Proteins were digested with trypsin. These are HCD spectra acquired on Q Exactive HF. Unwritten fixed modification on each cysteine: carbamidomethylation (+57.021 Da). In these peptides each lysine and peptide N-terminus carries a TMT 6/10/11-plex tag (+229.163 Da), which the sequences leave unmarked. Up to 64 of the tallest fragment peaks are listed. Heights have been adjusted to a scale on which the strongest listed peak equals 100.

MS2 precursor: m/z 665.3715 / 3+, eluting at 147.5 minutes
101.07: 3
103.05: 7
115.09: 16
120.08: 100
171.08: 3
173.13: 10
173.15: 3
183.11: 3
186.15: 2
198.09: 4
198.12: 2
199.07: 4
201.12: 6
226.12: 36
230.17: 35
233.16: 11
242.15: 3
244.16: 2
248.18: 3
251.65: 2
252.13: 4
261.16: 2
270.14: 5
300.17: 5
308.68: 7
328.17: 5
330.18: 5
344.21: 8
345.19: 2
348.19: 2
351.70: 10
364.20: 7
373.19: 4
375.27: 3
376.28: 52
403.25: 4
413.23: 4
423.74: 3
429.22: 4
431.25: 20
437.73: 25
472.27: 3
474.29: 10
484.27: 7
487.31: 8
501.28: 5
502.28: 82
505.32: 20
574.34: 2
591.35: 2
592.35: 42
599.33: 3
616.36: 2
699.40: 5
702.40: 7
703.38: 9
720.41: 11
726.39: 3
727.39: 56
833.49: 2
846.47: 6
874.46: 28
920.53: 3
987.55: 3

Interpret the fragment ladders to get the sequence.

The neutral mass of the precursor (m/z 665.3715, 3+) is 1993.093 Da.

y ions, from the C-terminus, starting at water plus a proton (19.018):
y1 376.28: +357.26 = K(+229.16)
y2 505.32: +129.04 = E
y3 592.35: +87.03 = S
y4 720.41: +128.06 = Q
y5 833.49: +113.08 = L/I
y6 920.53: +87.04 = S
What is left from the last y ion to MH+: 1073.57 = a gap, not read here

In the b series, reading runs from the N-terminus and begins at a proton (1.007):
b1 344.21: +343.20 = N with the terminal +229.16
b2 431.25: +87.04 = S
b3 502.28: +71.03 = A
b4 599.33: +97.05 = P
b5 727.39: +128.06 = Q
b6 874.46: +147.07 = F
b7 987.55: +113.09 = L/I

b 987.55 plus y 920.53 differs from the neutral mass plus two protons by 87.03 = S

The peptide that matches is NSAPQFISSIQSEK, with a calculated mass of 1993.089 Da. The masses do not tell L from I, so that choice is not read from the ladders.

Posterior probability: 99%
Identified fragments:
376.28,y1
505.32,y2
592.35,y3
720.41,y4
833.49,y5
920.53,y6
344.21,b1
431.25,b2
502.28,b3
599.33,b4
727.39,b5
874.46,b6
987.55,b7
487.31,y2-H2O
244.16,y2-H2O^2
574.34,y3-H2O
702.40,y4-H2O
703.38,y4-NH3
351.70,y4-H2O^2
413.23,b2-H2O
484.27,b3-H2O
403.25,a2
474.29,a3
699.40,a5
846.47,a6
173.13,internal IS-CO
183.11,internal IS-H2O
198.12,internal PQ-CO
201.12,internal IS
226.12,internal PQ
233.16,internal FI-CO
242.15,internal IQ
261.16,internal FI
330.18,internal FIS-H2O
348.19,internal FIS
373.19,internal PQF
101.07,immonium Q
120.08,immonium F
230.17,tag ion